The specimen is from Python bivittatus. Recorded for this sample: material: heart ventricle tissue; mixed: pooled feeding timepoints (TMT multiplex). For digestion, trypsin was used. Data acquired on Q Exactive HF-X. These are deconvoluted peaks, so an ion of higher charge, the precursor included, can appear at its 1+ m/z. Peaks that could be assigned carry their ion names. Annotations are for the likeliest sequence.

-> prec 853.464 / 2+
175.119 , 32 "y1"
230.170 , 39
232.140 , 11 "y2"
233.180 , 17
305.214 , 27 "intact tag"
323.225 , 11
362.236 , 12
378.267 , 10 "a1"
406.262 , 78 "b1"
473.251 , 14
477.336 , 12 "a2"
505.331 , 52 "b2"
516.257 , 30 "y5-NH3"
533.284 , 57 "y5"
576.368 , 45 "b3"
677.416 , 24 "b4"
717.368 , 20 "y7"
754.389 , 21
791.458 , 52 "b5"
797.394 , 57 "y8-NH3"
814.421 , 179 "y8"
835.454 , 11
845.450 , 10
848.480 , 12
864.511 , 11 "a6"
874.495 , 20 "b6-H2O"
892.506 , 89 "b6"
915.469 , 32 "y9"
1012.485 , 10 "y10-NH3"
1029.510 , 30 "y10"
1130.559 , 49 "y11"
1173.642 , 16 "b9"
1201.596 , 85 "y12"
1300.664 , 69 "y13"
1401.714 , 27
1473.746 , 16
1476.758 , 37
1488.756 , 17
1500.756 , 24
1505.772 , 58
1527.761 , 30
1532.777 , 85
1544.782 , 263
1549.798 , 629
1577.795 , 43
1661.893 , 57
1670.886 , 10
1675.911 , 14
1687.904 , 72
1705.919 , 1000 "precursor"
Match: [TMTpro]-TVATNTPPSPGFGR
Confidence in the match: almost certain, 99%
Also possible: none close
Modifications: a TMTpro tag on the N-terminus
Monoisotopic mass: 1704.9120 Da
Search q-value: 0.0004
Protein match: Tensin-1 isoform X1 (TNS1, A0A9F5IFA6)
Protein's organism: Python bivittatus
Neutral mass: 1704.913 Da
Residues the ladder does not order: P8-S9, P10-F12